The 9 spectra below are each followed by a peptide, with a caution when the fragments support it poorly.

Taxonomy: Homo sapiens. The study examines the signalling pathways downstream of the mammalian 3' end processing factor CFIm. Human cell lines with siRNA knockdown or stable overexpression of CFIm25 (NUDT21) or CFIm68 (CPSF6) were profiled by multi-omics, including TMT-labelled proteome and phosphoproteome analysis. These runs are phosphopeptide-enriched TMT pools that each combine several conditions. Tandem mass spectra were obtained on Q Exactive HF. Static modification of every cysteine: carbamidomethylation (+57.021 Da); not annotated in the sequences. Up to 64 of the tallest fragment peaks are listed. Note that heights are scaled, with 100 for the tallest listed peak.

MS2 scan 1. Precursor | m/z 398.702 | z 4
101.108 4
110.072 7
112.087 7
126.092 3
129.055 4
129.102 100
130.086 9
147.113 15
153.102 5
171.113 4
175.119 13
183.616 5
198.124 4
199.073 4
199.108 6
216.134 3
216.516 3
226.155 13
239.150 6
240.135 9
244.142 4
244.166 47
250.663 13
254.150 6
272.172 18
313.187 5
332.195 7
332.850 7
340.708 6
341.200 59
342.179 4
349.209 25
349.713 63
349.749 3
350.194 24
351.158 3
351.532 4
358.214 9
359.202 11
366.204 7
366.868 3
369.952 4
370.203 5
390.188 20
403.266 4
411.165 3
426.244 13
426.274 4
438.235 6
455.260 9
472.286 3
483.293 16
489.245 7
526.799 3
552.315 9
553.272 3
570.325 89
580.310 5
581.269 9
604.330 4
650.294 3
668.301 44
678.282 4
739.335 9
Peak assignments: no assignments
Ranked matches: none found

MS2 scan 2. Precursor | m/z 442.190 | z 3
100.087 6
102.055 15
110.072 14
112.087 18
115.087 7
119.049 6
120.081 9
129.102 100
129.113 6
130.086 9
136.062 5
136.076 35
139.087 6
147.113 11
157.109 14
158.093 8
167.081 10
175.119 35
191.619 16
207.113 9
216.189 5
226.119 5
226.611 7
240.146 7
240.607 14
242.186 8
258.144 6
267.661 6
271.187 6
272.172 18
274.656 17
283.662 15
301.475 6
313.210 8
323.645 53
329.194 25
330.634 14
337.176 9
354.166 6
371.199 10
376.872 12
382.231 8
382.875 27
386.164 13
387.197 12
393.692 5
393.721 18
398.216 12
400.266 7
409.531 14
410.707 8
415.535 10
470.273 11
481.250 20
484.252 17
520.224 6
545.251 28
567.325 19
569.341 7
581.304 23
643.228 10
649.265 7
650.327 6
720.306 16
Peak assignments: no assignments
Ranked matches: none found

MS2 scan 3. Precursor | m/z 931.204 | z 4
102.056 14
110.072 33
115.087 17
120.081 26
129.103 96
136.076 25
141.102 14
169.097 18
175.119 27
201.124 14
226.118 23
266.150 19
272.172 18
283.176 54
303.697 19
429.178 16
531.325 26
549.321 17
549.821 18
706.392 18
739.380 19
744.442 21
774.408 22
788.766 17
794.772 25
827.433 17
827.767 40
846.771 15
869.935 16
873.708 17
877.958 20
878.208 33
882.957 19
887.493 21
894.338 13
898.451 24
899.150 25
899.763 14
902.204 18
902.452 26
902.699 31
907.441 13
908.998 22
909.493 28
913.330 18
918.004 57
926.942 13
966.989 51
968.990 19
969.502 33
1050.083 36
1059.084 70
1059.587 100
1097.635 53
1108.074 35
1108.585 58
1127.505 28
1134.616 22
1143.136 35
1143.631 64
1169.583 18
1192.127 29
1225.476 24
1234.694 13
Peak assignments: no assignments
Ranked matches: not identified

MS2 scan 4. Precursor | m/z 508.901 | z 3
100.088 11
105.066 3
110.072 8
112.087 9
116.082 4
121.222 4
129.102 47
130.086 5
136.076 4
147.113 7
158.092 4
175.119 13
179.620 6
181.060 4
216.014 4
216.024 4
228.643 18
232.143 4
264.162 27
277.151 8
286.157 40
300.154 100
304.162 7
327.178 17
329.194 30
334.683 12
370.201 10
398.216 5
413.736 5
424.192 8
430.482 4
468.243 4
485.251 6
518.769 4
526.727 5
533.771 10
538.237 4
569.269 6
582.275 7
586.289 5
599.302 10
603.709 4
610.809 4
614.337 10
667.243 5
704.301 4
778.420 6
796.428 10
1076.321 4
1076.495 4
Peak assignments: no assignments
Ranked matches: none found

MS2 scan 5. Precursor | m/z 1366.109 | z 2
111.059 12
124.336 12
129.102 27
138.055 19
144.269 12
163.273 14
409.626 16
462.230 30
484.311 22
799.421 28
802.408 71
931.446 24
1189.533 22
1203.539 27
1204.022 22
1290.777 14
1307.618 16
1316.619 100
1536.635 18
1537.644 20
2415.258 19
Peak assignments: no assignments
Ranked matches: unassigned

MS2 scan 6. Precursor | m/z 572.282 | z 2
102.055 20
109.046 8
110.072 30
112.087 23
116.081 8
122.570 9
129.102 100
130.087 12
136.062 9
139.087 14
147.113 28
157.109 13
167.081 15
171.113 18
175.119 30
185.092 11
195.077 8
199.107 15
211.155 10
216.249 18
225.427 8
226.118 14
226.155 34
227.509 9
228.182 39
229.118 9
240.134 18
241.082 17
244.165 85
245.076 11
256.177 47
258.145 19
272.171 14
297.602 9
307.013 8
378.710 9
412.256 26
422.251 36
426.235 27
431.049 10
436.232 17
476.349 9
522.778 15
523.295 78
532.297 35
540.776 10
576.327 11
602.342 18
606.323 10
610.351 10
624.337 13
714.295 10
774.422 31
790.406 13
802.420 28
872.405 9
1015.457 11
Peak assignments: no assignments
Ranked matches: unassigned

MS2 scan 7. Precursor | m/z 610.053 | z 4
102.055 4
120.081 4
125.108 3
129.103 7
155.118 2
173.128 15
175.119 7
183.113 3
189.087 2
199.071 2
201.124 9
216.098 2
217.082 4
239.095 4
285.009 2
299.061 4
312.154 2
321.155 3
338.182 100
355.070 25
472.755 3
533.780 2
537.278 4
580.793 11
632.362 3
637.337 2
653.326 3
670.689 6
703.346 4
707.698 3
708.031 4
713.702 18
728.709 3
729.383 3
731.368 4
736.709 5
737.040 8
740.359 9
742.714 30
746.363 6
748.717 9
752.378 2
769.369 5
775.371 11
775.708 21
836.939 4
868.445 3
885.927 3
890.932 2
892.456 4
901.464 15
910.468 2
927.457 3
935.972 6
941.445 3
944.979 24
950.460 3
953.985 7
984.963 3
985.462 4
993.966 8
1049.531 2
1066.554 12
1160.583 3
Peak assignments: imm(E) = 102.055, imm(F) = 120.081, a2 = 173.128, y1 = 175.119, b2-H2O = 183.113, int. SE-CO = 189.087, int. SE-H2O = 199.071, b2 = 201.124, int. SQ = 216.098, int. SE = 217.082, b3-H2O = 312.154, y2-NH3 = 321.155, y2 = 338.182, y9 2+ = 533.780, b11-H3PO4 2+ = 637.337, y5 = 653.326, y17 3+ = 703.346, y6 = 740.359, y18 3+ = 746.363, y19 3+ = 775.371, y19 3+ iso1 = 775.708, y7 = 868.445, b16-H2O 2+ = 927.457, y9-NH3 = 1049.531, y9 = 1066.554
Ranked matches:
1. LSESQLSFRRS(ph)PTKSSLDYR [moderate]
2. LSES(ph)QLSFRRSPTKSSLDYR [very weak]
3. LSESQLS(ph)FRRSPTKSSLDYR [very weak]

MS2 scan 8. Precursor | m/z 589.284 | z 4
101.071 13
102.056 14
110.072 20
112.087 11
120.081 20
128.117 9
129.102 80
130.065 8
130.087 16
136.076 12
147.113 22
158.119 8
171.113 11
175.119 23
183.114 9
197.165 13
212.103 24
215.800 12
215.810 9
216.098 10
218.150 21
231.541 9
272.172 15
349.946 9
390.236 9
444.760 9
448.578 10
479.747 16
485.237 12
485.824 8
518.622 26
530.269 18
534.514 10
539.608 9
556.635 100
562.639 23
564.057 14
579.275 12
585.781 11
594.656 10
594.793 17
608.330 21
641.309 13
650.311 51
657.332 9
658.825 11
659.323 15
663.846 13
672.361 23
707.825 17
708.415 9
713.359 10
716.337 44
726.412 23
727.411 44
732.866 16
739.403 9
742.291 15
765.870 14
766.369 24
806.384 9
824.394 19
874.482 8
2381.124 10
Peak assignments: no assignments
Ranked matches: unassigned

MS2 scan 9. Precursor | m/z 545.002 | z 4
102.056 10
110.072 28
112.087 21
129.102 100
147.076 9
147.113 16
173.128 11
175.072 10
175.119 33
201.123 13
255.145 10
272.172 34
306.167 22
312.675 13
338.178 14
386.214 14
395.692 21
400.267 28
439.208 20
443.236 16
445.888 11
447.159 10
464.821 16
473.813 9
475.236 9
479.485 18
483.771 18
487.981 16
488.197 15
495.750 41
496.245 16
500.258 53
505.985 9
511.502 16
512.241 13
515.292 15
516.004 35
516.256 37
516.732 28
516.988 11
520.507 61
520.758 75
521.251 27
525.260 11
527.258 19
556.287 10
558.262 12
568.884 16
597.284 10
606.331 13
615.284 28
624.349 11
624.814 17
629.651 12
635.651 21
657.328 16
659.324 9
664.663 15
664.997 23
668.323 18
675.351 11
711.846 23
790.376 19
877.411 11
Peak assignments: imm(H) = 110.072, imm(R-NH3) = 112.087, a2 = 147.076, b2 = 175.072, y1 = 175.119, y2-NH3 = 255.145, y2 = 272.172, y4 = 386.214, y5 = 443.236, y13 3+ = 445.888, y6 = 500.258, precursor-H3PO4 4+ = 520.507, precursor-H3PO4 4+ iso1 = 520.758, y11 2+ = 556.287, b6-H3PO4 = 558.262, y7 = 615.284, y12 2+ = 624.814, b7-H3PO4 = 657.328, y13-H2O 2+ = 659.324, y13 2+ = 668.323, b13-H3PO4 2+ = 675.351, y14 2+ = 711.846, b15-H3PO4 2+ = 790.376
Ranked matches:
1. SSARS(ph)SVSSHRPKDDGGGGPR [weak]
2. SSARSS(ph)VSSHRPKDDGGGGPR [very weak]
3. S(ph)SARSSVSSHRPKDDGGGGPR [very weak]
4. SSARSSVSS(ph)HRPKDDGGGGPR [very weak]